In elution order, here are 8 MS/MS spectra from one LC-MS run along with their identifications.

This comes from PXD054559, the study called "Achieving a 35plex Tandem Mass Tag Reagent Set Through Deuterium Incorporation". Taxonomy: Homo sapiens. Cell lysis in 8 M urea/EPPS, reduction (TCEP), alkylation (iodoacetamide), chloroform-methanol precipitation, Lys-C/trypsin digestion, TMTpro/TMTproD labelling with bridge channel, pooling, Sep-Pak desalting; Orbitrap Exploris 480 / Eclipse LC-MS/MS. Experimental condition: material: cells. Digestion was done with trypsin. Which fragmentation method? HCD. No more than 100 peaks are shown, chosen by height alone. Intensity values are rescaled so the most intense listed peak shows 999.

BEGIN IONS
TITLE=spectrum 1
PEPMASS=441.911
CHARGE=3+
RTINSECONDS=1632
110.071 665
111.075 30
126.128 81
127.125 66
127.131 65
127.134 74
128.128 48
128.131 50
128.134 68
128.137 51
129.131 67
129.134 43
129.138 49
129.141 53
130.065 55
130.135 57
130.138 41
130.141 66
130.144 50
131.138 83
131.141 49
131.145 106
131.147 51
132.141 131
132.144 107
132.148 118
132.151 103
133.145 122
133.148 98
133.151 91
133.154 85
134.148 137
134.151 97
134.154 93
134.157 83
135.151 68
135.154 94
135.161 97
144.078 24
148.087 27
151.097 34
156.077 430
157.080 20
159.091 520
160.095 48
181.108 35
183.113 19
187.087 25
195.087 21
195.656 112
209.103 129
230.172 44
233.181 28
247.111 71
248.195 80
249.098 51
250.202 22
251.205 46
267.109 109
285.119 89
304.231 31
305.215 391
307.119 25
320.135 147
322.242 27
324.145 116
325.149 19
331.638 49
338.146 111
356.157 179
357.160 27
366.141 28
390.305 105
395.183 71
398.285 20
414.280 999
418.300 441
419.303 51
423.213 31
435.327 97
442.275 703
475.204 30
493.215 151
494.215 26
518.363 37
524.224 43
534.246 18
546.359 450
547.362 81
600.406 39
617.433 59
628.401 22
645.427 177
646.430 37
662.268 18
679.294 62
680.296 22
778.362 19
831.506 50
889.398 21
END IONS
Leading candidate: [TMTpro]-IQVWHAEH (99%)
Mods: a TMTpro tag on the N-terminus | Theoretical neutral mass: 1322.7056 Da | Bond coverage: 7 of 7 | Taxon: Homo sapiens | Order not shown by the fragments: none
Interpreted peaks: 110.071 Imm-H; 159.091 Imm-W; 546.359 b2; 418.300 b1; 156.077 y1; 305.215 cleaved tag; 356.157 y3; 645.427 b3; 493.215 y4; 134.148 reporter ion; 132.141 reporter ion; 209.103 internal HA; 133.145 reporter ion; 132.148 reporter ion; 324.145 internal WH; 338.146 y3-H2O; 267.109 y2-H2O; 132.144 reporter ion; 131.145 reporter ion; 390.305 a1; 132.151 reporter ion; 133.148 reporter ion; 134.151 reporter ion; 135.161 reporter ion; 135.154 reporter ion; 134.154 reporter ion; 133.151 reporter ion; 285.119 y2; 133.154 reporter ion; 134.157 reporter ion; 131.138 reporter ion; 547.362 b2 M+1; 126.128 reporter ion; 127.134 reporter ion; 395.183 internal WHA; 247.111 y4^2; 135.151 reporter ion; 128.134 reporter ion; 129.131 reporter ion; 127.125 reporter ion; 130.141 reporter ion; 127.131 reporter ion; 679.294 y5; 617.433 a3; 130.135 reporter ion; 129.141 reporter ion; 131.147 reporter ion; 419.303 b1 M+1; 128.137 reporter ion; 130.144 reporter ion; 831.506 b4; 128.131 reporter ion; 131.141 reporter ion; 129.138 reporter ion; 160.095 Imm-W M+1; 128.128 reporter ion; 524.224 internal WHAE; 129.134 reporter ion; 130.138 reporter ion; 646.430 b3 M+1; 518.363 a2; 181.108 internal HA-CO; 423.213 internal VWH; 111.075 Imm-H M+1; 475.204 y4-H2O; 357.160 y3 M+1; 494.215 y4 M+1; 680.296 y5 M+1; 628.401 b3-NH3; 889.398 y7-NH3; 157.080 y1 M+1; 778.362 y6; 325.149 internal WH M+1

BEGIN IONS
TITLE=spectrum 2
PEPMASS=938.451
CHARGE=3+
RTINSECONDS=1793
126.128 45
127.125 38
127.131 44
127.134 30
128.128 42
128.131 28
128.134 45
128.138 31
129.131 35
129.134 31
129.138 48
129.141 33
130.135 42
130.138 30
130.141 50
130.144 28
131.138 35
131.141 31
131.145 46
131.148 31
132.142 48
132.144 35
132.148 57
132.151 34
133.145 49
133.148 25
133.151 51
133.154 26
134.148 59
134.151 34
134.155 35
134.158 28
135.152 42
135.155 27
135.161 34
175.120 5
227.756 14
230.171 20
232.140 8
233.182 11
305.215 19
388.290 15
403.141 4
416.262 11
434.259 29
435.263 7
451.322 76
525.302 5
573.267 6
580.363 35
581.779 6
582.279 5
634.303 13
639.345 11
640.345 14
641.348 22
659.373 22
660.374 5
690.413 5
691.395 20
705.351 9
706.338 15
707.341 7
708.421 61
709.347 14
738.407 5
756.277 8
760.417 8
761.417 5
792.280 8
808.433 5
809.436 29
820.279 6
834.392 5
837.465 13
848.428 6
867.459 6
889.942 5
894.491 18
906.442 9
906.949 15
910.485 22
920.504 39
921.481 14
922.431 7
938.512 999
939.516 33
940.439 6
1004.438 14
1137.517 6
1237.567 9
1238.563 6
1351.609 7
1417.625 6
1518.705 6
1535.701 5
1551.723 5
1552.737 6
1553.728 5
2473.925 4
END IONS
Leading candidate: [TMTpro]-EPQTC[Carbamidomethyl]NQVSLNTSQSESSDLAGR picked at isotope +1 (99%)
Mods: a TMTpro tag on the N-terminus and carbamidomethylation on C5 | Theoretical neutral mass: 2811.3266 Da | Bond coverage: 12 of 22 | Taxon: Homo sapiens | Order not shown by the fragments: P2-Q3, C5-N6, Q7-V8, S9-L10, T12-S15, S17-D19, L20-A21
Interpreted peaks: 134.148 reporter ion; 132.148 reporter ion; 133.151 reporter ion; 130.141 reporter ion; 133.145 reporter ion; 129.138 reporter ion; 132.142 reporter ion; 131.145 reporter ion; 126.128 reporter ion; 128.134 reporter ion; 127.131 reporter ion; 130.135 reporter ion; 135.152 reporter ion; 128.128 reporter ion; 127.125 reporter ion; 134.155 reporter ion; 129.131 reporter ion; 131.138 reporter ion; 132.144 reporter ion; 132.151 reporter ion; 135.161 reporter ion; 134.151 reporter ion; 129.141 reporter ion; 131.141 reporter ion; 129.134 reporter ion; 131.148 reporter ion; 128.138 reporter ion; 127.134 reporter ion; 130.138 reporter ion; 434.259 b1; 130.144 reporter ion; 128.131 reporter ion; 134.158 reporter ion; 135.155 reporter ion; 133.154 reporter ion; 133.148 reporter ion; 641.348 b3-H2O; 659.373 b3; 305.215 cleaved tag; 416.262 y4; 705.351 y7; 1237.567 y12; 760.417 b4; 232.140 y2; 1351.609 y13; 435.263 b1 M+1; 1552.737 y15 M+1; 1238.563 y12 M+1; 660.374 b3 M+1; 834.392 y8; 1551.723 y15; 1553.728 y15 M+2; 761.417 b4 M+1; 175.120 y1; 889.942 y17^2

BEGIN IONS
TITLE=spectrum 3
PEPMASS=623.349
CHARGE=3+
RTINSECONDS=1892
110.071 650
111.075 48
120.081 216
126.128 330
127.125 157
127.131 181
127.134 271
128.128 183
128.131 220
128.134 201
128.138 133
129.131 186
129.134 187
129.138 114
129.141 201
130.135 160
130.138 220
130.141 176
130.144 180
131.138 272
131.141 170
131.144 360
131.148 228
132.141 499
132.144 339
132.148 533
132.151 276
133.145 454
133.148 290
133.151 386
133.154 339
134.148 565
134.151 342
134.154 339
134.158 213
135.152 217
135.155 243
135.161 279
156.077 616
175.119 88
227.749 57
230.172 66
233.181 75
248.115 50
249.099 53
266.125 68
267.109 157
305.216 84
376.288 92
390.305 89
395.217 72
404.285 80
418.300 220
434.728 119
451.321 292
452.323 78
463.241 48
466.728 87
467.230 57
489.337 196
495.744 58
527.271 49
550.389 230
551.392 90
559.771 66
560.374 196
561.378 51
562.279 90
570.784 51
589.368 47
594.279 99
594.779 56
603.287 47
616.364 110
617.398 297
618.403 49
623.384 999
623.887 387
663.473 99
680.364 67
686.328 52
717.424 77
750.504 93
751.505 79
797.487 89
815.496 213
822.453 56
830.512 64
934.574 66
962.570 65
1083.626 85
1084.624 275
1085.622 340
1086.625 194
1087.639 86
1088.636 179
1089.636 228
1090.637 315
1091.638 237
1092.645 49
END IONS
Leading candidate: [TMTpro]-VM[Oxidation]EHDGQSLVK[TMTpro] picked at isotope +1 (99%)
Mods: a TMTpro tag on the N-terminus, oxidation on M2 and a TMTpro tag on K11 | Theoretical neutral mass: 1866.0166 Da | Bond coverage: 7 of 10 | Taxon: Homo sapiens | Order not shown by the fragments: M2-E3, H4-D5, G6-Q7
Interpreted peaks: 110.071 Imm-H; 134.148 reporter ion; 132.148 reporter ion; 132.141 reporter ion; 133.145 reporter ion; 133.151 reporter ion; 131.144 reporter ion; 134.151 reporter ion; 134.154 reporter ion; 132.144 reporter ion; 133.154 reporter ion; 126.128 reporter ion; 451.321 y1; 133.148 reporter ion; 135.161 reporter ion; 132.151 reporter ion; 131.138 reporter ion; 127.134 reporter ion; 135.155 reporter ion; 550.389 y2; 131.148 reporter ion; 128.131 reporter ion; 130.138 reporter ion; 135.152 reporter ion; 134.158 reporter ion; 129.141 reporter ion; 128.134 reporter ion; 129.134 reporter ion; 129.131 reporter ion; 128.128 reporter ion; 127.131 reporter ion; 130.144 reporter ion; 130.141 reporter ion; 131.141 reporter ion; 130.135 reporter ion; 127.125 reporter ion; 128.138 reporter ion; 129.138 reporter ion; 616.364 b3-CH4SO; 663.473 y3; 750.504 y4; 376.288 a1; 551.392 y2 M+1; 466.728 b5^2; 305.216 cleaved tag; 404.285 b1; 751.505 y4 M+1; 452.323 y1 M+1; 680.364 b3; 467.230 b5^2 M+1; 111.075 Imm-H M+1

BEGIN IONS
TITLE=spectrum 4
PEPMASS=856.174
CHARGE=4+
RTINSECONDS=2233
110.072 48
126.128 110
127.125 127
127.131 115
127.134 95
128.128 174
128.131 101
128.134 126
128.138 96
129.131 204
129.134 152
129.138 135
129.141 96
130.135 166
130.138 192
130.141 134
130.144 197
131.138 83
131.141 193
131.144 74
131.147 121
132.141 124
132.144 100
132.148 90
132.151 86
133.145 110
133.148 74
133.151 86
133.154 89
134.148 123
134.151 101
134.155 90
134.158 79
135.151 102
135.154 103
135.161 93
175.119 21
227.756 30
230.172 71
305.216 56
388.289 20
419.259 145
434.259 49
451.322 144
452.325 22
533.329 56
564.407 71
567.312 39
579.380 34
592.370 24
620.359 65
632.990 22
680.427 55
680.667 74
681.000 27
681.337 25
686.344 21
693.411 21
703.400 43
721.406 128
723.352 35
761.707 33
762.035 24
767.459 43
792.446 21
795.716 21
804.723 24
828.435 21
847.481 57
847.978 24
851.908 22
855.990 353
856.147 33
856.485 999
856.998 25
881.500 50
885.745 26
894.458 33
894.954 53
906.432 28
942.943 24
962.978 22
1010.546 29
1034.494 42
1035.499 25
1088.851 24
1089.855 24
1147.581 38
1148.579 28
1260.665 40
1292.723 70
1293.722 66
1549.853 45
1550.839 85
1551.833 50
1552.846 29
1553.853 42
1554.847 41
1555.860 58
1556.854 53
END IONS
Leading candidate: [TMTpro]-FDALK[TMTpro]DDDSGDHDQNEENSTQK[TMTpro] picked at isotope +1 (98%)
Mods: a TMTpro tag on the N-terminus, a TMTpro tag on K5 and a TMTpro tag on K22 | Theoretical neutral mass: 3419.6535 Da | Bond coverage: 12 of 21 | Taxon: Homo sapiens | Order not shown by the fragments: F1-D2, A3-K5, D6-D11, N15-E16
Interpreted peaks: 129.131 reporter ion; 130.144 reporter ion; 131.141 reporter ion; 130.138 reporter ion; 128.128 reporter ion; 130.135 reporter ion; 129.134 reporter ion; 451.322 y1; 129.138 reporter ion; 130.141 reporter ion; 127.125 reporter ion; 128.134 reporter ion; 132.141 reporter ion; 134.148 reporter ion; 131.147 reporter ion; 127.131 reporter ion; 133.145 reporter ion; 126.128 reporter ion; 135.154 reporter ion; 135.151 reporter ion; 128.131 reporter ion; 134.151 reporter ion; 132.144 reporter ion; 128.138 reporter ion; 129.141 reporter ion; 127.134 reporter ion; 135.161 reporter ion; 132.148 reporter ion; 134.155 reporter ion; 133.154 reporter ion; 132.151 reporter ion; 133.151 reporter ion; 131.138 reporter ion; 134.158 reporter ion; 133.148 reporter ion; 680.667 b13^3; 131.144 reporter ion; 305.216 cleaved tag; 680.427 y3; 894.954 b11^2 M+1; 881.500 y5; 110.072 Imm-H; 767.459 y4; 567.312 b2; 723.352 b14^3; 579.380 y2; 894.458 b11^2; 1010.546 y6; 681.000 b13^3 M+1; 681.337 b13^3 M+2; 592.370 b5^2; 962.978 b12^2; 452.325 y1 M+1; 828.435 b10-NH3^2

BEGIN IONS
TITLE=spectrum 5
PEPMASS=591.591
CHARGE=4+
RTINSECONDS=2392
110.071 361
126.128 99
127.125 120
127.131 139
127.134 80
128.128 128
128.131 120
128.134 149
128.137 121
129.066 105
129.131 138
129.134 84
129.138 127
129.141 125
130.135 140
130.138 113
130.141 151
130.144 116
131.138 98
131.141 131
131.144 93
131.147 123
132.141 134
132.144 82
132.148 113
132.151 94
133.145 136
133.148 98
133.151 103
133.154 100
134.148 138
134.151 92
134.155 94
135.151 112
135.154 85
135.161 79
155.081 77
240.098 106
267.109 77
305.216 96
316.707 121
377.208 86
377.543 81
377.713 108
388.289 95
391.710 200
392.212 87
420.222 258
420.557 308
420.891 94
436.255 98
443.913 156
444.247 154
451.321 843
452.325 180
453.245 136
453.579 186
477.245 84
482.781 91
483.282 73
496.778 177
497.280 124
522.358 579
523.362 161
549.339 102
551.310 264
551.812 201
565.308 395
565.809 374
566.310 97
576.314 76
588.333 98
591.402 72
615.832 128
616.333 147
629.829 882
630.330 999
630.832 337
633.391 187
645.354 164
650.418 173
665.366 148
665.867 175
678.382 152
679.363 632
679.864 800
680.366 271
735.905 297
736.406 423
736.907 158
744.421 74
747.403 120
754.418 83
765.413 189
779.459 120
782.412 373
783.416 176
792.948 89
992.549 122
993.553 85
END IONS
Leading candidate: [TMTpro]-GPEGHPLHEVLLEQAK[TMTpro] picked at isotope +1 (99%)
Mods: a TMTpro tag on the N-terminus and a TMTpro tag on K16 | Theoretical neutral mass: 2361.3302 Da | Bond coverage: 12 of 15 | Taxon: Homo sapiens | Order not shown by the fragments: G1-E3, P6-L7
Interpreted peaks: 630.330 b9^2 M+1; 629.829 b9^2; 451.321 y1; 679.864 b10^2 M+1; 679.363 b10^2; 522.358 y2; 736.406 b11^2 M+1; 565.308 b8^2; 565.809 b8^2 M+1; 782.412 b5; 110.071 Imm-H; 630.832 b9^2 M+2; 420.557 b9^3 M+1; 735.905 b11^2; 680.366 b10^2 M+2; 420.222 b9^3; 391.710 b5^2; 633.391 y3-NH3; 453.579 b10^3 M+1; 452.325 y1 M+1; 496.778 b7^2; 783.416 b5 M+1; 650.418 y3; 645.354 b4; 523.362 y2 M+1; 736.907 b11^2 M+2; 130.141 reporter ion; 128.134 reporter ion; 130.135 reporter ion; 127.131 reporter ion; 134.148 reporter ion; 129.131 reporter ion; 133.145 reporter ion; 453.245 b10^3; 132.141 reporter ion; 131.141 reporter ion; 128.128 reporter ion; 129.138 reporter ion; 129.141 reporter ion; 497.280 b7^2 M+1; 131.147 reporter ion; 992.549 b7; 128.137 reporter ion; 779.459 y4; 128.131 reporter ion; 127.125 reporter ion; 130.144 reporter ion; 130.138 reporter ion; 132.148 reporter ion; 135.151 reporter ion; 133.151 reporter ion; 133.154 reporter ion; 126.128 reporter ion; 588.333 b3; 131.138 reporter ion; 133.148 reporter ion; 566.310 b8^2 M+2; 305.216 cleaved tag; 420.891 b9^3 M+2; 134.155 reporter ion; 132.151 reporter ion; 131.144 reporter ion; 134.151 reporter ion; 392.212 b5^2 M+1; 377.208 b8^3; 993.553 b7 M+1; 135.154 reporter ion; 129.134 reporter ion; 477.245 internal PLHE; 754.418 a5; 132.144 reporter ion; 377.543 b8^3 M+1; 127.134 reporter ion; 135.161 reporter ion; 267.109 internal HE; 576.314 internal PLHEV

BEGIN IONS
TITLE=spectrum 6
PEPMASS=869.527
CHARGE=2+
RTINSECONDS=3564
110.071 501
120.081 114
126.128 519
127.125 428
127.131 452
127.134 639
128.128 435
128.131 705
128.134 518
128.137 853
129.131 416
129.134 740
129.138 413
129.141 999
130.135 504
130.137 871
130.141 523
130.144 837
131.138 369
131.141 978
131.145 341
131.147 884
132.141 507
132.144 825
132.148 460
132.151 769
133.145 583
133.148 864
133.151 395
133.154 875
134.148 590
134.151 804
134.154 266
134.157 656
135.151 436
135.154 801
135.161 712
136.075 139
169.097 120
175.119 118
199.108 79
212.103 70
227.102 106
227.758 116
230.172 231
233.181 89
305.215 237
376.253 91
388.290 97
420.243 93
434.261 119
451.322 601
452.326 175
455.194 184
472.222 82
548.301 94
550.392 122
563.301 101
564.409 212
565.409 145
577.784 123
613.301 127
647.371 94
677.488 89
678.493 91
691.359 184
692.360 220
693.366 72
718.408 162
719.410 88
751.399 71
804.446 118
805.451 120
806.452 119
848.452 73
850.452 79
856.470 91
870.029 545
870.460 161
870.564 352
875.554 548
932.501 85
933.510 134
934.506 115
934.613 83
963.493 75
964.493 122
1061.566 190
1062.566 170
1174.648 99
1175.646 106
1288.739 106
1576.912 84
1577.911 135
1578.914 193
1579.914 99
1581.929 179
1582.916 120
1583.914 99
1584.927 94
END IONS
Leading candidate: [TMTpro]-EEQLQQILK[TMTpro] picked at isotope +1 (99%)
Mods: a TMTpro tag on the N-terminus and a TMTpro tag on K9 | Theoretical neutral mass: 1736.0329 Da | Bond coverage: 8 of 8 | Taxon: Homo sapiens | Order not shown by the fragments: none
Interpreted peaks: 129.141 reporter ion; 131.141 reporter ion; 131.147 reporter ion; 133.154 reporter ion; 130.137 reporter ion; 133.148 reporter ion; 128.137 reporter ion; 130.144 reporter ion; 132.144 reporter ion; 134.151 reporter ion; 135.154 reporter ion; 132.151 reporter ion; 129.134 reporter ion; 135.161 reporter ion; 128.131 reporter ion; 134.157 reporter ion; 127.134 reporter ion; 451.322 y1; 134.148 reporter ion; 133.145 reporter ion; 130.141 reporter ion; 126.128 reporter ion; 128.134 reporter ion; 132.141 reporter ion; 130.135 reporter ion; 132.148 reporter ion; 127.131 reporter ion; 135.151 reporter ion; 128.128 reporter ion; 127.125 reporter ion; 129.131 reporter ion; 129.138 reporter ion; 133.151 reporter ion; 131.138 reporter ion; 131.145 reporter ion; 134.154 reporter ion; 305.215 cleaved tag; 692.360 b3 M+1; 564.409 y2; 691.359 b3; 452.326 y1 M+1; 565.409 y2 M+1; 933.510 b5 M+1; 805.451 b4 M+1; 434.261 b1; 806.452 b4 M+2; 804.446 b4; 934.506 b5 M+2; 563.301 b2; 678.493 y3 M+1; 677.488 y3; 932.501 b5; 693.366 b3 M+2

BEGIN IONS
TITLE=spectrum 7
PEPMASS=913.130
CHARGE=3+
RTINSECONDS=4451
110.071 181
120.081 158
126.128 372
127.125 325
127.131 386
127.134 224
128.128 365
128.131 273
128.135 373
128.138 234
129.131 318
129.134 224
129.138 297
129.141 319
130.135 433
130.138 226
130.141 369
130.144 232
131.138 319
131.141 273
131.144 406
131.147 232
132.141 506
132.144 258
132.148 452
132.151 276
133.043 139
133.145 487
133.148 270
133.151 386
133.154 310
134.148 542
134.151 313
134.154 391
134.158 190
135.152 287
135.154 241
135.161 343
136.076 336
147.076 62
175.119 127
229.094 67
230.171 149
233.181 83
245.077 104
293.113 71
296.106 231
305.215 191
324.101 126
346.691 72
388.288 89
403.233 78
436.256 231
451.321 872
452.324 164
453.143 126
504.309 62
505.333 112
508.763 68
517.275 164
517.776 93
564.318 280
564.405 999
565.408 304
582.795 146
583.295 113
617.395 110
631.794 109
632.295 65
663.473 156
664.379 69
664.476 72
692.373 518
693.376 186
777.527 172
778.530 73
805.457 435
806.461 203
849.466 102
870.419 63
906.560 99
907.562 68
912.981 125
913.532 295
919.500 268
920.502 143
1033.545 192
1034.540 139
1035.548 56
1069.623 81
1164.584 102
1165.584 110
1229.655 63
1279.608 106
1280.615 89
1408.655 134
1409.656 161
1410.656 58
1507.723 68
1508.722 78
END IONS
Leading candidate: [TMTpro]-MQQLNNMDEVC[Carbamidomethyl]YENVLK[TMTpro] picked at isotope +1 (99%)
Mods: a TMTpro tag on the N-terminus, carbamidomethylation on C11 and a TMTpro tag on K17 | Theoretical neutral mass: 2735.3578 Da | Bond coverage: 15 of 16 | Taxon: Homo sapiens | Order not shown by the fragments: E13-N14
Interpreted peaks: 564.405 y2; 451.321 y1; 134.148 reporter ion; 692.373 b3; 132.141 reporter ion; 133.145 reporter ion; 132.148 reporter ion; 805.457 b4; 130.135 reporter ion; 131.144 reporter ion; 134.154 reporter ion; 127.131 reporter ion; 133.151 reporter ion; 128.135 reporter ion; 126.128 reporter ion; 130.141 reporter ion; 128.128 reporter ion; 135.161 reporter ion; 136.076 Imm-Y; 127.125 reporter ion; 131.138 reporter ion; 129.141 reporter ion; 129.131 reporter ion; 134.151 reporter ion; 133.154 reporter ion; 565.408 y2 M+1; 129.138 reporter ion; 135.152 reporter ion; 564.318 b2; 132.151 reporter ion; 128.131 reporter ion; 131.141 reporter ion; 133.148 reporter ion; 919.500 b5; 132.144 reporter ion; 135.154 reporter ion; 128.138 reporter ion; 131.147 reporter ion; 130.144 reporter ion; 436.256 b1; 296.106 internal C[Carbamidomethyl]Y-CO; 130.138 reporter ion; 129.134 reporter ion; 127.134 reporter ion; 806.461 b4 M+1; 1033.545 b6; 305.215 cleaved tag; 134.158 reporter ion; 693.376 b3 M+1; 452.324 y1 M+1; 1409.656 b9 M+1; 663.473 y3; 920.502 b5 M+1; 133.043 Imm-C(cam); 1034.540 b6 M+1; 1408.655 b9; 453.143 internal C[Carbamidomethyl]YE; 324.101 internal C[Carbamidomethyl]Y; 1165.584 b7 M+1; 1279.608 b8; 245.077 internal DE; 1164.584 b7; 906.560 y5; 1280.615 b8 M+1; 1069.623 y6; 1508.722 b10 M+1; 664.476 y3 M+1; 293.113 internal YE; 664.379 a3; 1507.723 b10; 907.562 y5 M+1; 229.094 internal NN; 1229.655 y7; 1410.656 b9 M+2; 1035.548 b6 M+2

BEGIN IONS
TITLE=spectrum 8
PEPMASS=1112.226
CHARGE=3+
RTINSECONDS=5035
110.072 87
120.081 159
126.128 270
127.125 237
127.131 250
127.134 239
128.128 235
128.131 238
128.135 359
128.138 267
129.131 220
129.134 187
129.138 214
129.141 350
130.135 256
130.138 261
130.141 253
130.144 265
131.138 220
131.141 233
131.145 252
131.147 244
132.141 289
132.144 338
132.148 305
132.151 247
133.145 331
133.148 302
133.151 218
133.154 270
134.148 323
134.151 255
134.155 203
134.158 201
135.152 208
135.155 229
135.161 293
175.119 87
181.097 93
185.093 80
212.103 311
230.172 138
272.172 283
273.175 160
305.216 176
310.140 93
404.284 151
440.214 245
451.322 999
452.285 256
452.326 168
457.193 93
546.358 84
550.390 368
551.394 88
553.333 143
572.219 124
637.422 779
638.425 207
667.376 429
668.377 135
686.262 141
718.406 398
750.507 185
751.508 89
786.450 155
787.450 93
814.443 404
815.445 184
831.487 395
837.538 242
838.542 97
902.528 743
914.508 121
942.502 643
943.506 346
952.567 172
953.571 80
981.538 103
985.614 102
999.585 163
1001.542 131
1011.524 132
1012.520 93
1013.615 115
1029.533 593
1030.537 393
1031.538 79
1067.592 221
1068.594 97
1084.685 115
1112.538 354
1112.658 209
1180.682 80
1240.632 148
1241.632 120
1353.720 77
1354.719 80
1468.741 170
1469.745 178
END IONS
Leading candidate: [TMTpro]-FTNFQSPNIDPTEENDLDDSLSVK[TMTpro] picked at isotope +1 (95%)
Mods: a TMTpro tag on the N-terminus and a TMTpro tag on K24 | Theoretical neutral mass: 3332.6545 Da | Bond coverage: 17 of 23 | Taxon: Homo sapiens | Order not shown by the fragments: P7-N8, P11-D16
Interpreted peaks: 451.322 y1; 637.422 y3; 942.502 b5; 1029.533 b6; 667.376 b3; 814.443 b4; 1030.537 b6 M+1; 550.390 y2; 128.135 reporter ion; 129.141 reporter ion; 943.506 b5 M+1; 132.144 reporter ion; 133.145 reporter ion; 134.148 reporter ion; 212.103 internal PN; 132.148 reporter ion; 133.148 reporter ion; 135.161 reporter ion; 132.141 reporter ion; 126.128 reporter ion; 133.154 reporter ion; 128.138 reporter ion; 130.144 reporter ion; 130.138 reporter ion; 452.285 b1; 130.135 reporter ion; 134.151 reporter ion; 130.141 reporter ion; 131.145 reporter ion; 127.131 reporter ion; 132.151 reporter ion; 440.214 internal PNID; 131.147 reporter ion; 837.538 y5; 127.134 reporter ion; 128.131 reporter ion; 127.125 reporter ion; 128.128 reporter ion; 131.141 reporter ion; 135.155 reporter ion; 1067.592 y7; 131.138 reporter ion; 129.131 reporter ion; 133.151 reporter ion; 129.138 reporter ion; 135.152 reporter ion; 638.425 y3 M+1; 134.155 reporter ion; 134.158 reporter ion; 129.134 reporter ion; 750.507 y4; 815.445 b4 M+1; 1469.745 b10 M+1; 305.216 cleaved tag; 952.567 y6; 1468.741 b10; 452.326 y1 M+1; 120.081 Imm-F; 786.450 a4; 1240.632 b8; 553.333 b2; 686.262 internal PTEEND; 668.377 b3 M+1; 1011.524 b6-H2O; 1001.542 a6; 914.508 a5; 1241.632 b8 M+1; 1068.594 y7 M+1; 838.542 y5 M+1; 1012.520 b6-H2O M+1; 457.193 internal PTEE; 787.450 a4 M+1; 751.508 y4 M+1; 551.394 y2 M+1; 1354.719 b9 M+1; 1180.682 y8; 185.093 internal SP; 953.571 y6 M+1; 1031.538 b6 M+2; 1353.720 b9